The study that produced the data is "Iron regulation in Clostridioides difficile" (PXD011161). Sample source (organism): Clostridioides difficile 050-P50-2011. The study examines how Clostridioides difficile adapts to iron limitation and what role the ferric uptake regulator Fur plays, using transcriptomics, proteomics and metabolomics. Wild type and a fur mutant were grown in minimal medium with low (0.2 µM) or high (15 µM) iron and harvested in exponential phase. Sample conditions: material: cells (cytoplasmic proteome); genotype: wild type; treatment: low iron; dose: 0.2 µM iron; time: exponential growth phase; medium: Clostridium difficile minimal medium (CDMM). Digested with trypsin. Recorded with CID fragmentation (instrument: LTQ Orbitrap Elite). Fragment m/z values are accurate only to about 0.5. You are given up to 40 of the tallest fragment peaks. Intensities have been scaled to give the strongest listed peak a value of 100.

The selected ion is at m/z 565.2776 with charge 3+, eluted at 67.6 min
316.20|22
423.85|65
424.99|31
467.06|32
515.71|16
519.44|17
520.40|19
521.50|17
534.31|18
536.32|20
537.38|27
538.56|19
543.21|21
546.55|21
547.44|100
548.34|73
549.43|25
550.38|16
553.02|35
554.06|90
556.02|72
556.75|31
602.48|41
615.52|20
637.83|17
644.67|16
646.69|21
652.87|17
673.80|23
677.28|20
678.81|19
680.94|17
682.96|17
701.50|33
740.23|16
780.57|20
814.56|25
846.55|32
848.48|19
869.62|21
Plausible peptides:
#1 NQETFNNPFAEALAK (confidence 60%)
#2 none of these (confidence 40%)
Neutral mass: 1692.811 Da
Annotation:
| m/z | ion |
|---|---|
| 423.85 | y8++ |
| 602.48 | y6+ |
| 637.83 | b11-H2O++ |
| 646.69 | b11++ |
| 846.55 | y8+ |
| 848.48 | b7+ |